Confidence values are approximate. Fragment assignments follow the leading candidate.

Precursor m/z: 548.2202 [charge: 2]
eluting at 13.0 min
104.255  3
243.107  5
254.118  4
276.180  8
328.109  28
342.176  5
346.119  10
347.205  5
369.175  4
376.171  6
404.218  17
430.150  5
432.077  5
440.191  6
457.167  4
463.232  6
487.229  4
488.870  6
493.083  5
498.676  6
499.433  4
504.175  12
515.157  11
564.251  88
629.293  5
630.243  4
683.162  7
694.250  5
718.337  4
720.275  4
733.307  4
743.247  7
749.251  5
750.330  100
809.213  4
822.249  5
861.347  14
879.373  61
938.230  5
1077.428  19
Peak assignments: b3-H2O 328.109, b3 346.119, y3 347.205, y4 404.218, y7++ 440.191, y5 564.251, y6-NH3 733.307, b6 749.251, y6 750.330, y7-H2O 861.347, y7 879.373
Proposed peptide: DTEWC(cam)GATR
Chance of being right: 0.99
Mods: carbamidomethylation on C5
Precursor error: -17.6 ppm
Bonds covered: 5 of 8
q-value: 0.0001
Observed mass: 1094.426 Da
Stretches of unproven order: D1-T2, A7-R9

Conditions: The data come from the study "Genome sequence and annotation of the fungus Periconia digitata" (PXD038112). The sample was taken from Periconia digitata. Conditions of this sample: strain: Y3 (CNCM I-4278); material: mycelium. Cleaved with trypsin. The instrument was timsTOF Pro.